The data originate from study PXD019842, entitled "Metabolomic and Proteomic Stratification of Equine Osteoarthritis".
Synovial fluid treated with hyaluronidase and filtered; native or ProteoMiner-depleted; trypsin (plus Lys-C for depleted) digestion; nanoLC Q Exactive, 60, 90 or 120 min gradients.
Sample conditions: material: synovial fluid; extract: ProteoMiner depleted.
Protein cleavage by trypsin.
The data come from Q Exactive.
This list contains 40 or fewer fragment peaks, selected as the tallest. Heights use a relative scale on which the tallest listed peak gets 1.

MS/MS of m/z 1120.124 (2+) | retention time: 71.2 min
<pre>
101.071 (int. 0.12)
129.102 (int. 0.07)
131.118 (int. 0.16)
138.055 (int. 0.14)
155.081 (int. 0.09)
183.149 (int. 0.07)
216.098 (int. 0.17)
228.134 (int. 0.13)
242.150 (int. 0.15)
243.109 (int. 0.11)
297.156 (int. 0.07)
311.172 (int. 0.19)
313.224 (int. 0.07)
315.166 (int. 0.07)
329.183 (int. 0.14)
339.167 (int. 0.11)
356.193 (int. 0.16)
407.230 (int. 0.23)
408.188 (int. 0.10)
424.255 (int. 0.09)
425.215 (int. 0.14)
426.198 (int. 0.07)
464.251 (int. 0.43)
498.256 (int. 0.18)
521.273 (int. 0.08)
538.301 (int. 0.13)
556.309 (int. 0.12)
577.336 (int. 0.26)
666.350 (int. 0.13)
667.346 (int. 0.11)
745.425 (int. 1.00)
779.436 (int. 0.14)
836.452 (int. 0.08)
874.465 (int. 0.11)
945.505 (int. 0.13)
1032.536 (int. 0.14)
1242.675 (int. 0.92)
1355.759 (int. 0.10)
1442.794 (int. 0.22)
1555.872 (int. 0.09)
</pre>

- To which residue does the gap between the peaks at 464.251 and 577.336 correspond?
  A residue mass of 113.084, that of leucine or isoleucine (L/I), matches the observed gap of 113.085.

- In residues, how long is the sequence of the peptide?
  22 residues.

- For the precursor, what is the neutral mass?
  2238.233 Da, obtained as 2 × (m/z − 1.00728).

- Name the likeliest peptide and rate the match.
  LQGGLSQLSLPLSAEPALGPYK (prob. 0.98)

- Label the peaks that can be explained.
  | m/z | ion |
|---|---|
| 101.071 | Imm-Q |
| 129.102 | y(1)-18 |
| 155.081 | GP internal |
| 216.098 | SQ internal |
| 228.134 | GGL internal |
| 242.150 | b(2) |
| 243.109 | QGG internal |
| 311.172 | LSQ-18 internal |
| 315.166 | GGLS internal |
| 329.183 | LSQ internal |
| 339.167 | b(4)-17 |
| 356.193 | b(4) |
| 407.230 | y(3) |
| 464.251 | y(4) |
| 498.256 | PLSAE internal |
| 538.301 | b(6)-18 |
| 556.309 | b(6) |
| 577.336 | y(5) |
| 667.346 | b(7)-17 |
| 745.425 | y(7) |
| 779.436 | b(8)-18 |
| 874.465 | y(8) |
| 945.505 | y(9) |
| 1032.536 | y(10) |
| 1242.675 | y(12) |
| 1355.759 | y(13) |
| 1442.794 | y(14) |
| 1555.872 | y(15) |

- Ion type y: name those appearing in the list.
  y3, y4, y5, y7, y8, y9, y10, y12, y13, y14 and y15.

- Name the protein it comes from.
  Pregnancy zone protein (LOC100061763, F6REX3), residues 180 to 201.